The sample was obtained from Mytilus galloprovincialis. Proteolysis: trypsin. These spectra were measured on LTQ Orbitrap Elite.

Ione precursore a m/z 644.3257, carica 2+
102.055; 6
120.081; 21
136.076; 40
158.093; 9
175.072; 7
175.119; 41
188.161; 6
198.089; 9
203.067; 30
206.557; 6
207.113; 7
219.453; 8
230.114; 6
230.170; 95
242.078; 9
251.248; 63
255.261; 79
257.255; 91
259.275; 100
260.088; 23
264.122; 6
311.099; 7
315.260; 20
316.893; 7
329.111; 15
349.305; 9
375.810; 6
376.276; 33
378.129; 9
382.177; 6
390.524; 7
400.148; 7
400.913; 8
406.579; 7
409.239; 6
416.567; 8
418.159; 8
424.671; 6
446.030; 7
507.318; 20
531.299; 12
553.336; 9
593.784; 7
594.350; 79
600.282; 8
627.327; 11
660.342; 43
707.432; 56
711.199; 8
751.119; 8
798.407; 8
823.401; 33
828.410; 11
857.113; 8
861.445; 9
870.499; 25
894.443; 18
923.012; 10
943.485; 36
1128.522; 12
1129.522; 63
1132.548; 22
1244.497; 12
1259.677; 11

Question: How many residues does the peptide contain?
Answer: Peptide length = 10 residues.

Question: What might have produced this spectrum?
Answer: SDGSAYISMK[TMT6plex]
Probability: 99%

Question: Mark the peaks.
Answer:
| m/z | ion |
|---|---|
| 136.076 | imm Y |
| 175.072 | a2 |
| 203.067 | b2 |
| 230.170 | intact tag |
| 242.078 | b3-H2O |
| 260.088 | b3 |
| 329.111 | b4-H2O |
| 376.276 | y1 |
| 400.148 | b5-H2O |
| 418.159 | b5 |
| 507.318 | y2 |
| 594.350 | y3 |
| 707.432 | y4 |
| 870.499 | y5 |